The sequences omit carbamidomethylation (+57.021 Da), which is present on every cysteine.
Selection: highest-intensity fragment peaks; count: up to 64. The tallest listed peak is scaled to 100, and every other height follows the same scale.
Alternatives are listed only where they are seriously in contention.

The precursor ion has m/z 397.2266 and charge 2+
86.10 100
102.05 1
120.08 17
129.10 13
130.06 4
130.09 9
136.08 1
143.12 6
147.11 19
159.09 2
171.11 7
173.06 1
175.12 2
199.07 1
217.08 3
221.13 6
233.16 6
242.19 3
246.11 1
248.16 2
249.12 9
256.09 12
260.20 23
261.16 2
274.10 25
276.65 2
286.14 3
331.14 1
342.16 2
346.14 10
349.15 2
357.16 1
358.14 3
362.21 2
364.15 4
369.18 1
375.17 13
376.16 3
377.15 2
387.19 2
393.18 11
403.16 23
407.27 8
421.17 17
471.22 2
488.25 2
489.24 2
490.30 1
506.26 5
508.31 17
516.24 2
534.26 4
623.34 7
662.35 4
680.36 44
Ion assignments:
* 86.10 = immonium L/I
* 120.08 = immonium F
* 129.10 = y1-H2O
* 130.09 = y1-NH3
* 143.12 = a2
* 147.11 = y1
* 171.11 = b2
* 173.06 = int GD
* 199.07 = int DT-H2O
* 217.08 = int DT
* 221.13 = int TF-CO
* 233.16 = int FI-CO
* 242.19 = y2-H2O
* 249.12 = int TF
* 256.09 = int GDT-H2O
* 260.20 = y2
* 261.16 = int FI
* 274.10 = int GDT
* 286.14 = b3
* 346.14 = int DTF-H2O
* 362.21 = int TFI
* 364.15 = int DTF
* 369.18 = b4-H2O
* 387.19 = b4
* 407.27 = y3
* 421.17 = int GDTF
* 490.30 = y4-H2O
* 506.26 = a5
* 508.31 = y4
* 516.24 = b5-H2O
* 534.26 = b5
* 623.34 = y5
* 662.35 = y6-H2O
* 680.36 = y6
Plausible peptides:
#1 IGDTFIK	strong, 95%
Modifications: none; Elemental formula: C37H60N8O11; Mass error: +0.6 ppm; Order taken from the database: none

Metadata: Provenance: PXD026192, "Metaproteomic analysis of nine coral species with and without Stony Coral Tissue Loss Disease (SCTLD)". The sample: organism: Dichocoenia stokesii; material: coral nubbin (tissue with skeleton). Cleavage enzyme: trypsin. Instrument | Orbitrap Fusion Lumos.